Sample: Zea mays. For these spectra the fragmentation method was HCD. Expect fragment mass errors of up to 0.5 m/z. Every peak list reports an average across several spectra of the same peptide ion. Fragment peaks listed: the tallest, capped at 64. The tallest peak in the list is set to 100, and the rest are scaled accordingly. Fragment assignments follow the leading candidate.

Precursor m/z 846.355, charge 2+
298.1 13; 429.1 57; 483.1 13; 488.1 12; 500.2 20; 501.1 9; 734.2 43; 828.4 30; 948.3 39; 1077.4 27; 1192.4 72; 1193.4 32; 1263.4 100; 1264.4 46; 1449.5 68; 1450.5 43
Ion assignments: [(734.2, "y(6)"), (948.3, "y(8) +DV"), (1077.4, "y(9) +E"), (1192.4, "y(10) +D"), (1263.4, "y(11) +A"), (1449.5, "y(12) +W"), (429.1, "b(3) +NQW"), (500.2, "b(4) +A"), (483.1, "b(4)-NH3"), (1193.4, "y(10) 13C"), (1264.4, "y(11) 13C"), (1450.5, "y(12) 13C")]
Top hit: NQWADEDVEEDDVK [90%]
Formula: C70H102N18O31; Bond coverage: 6 of 13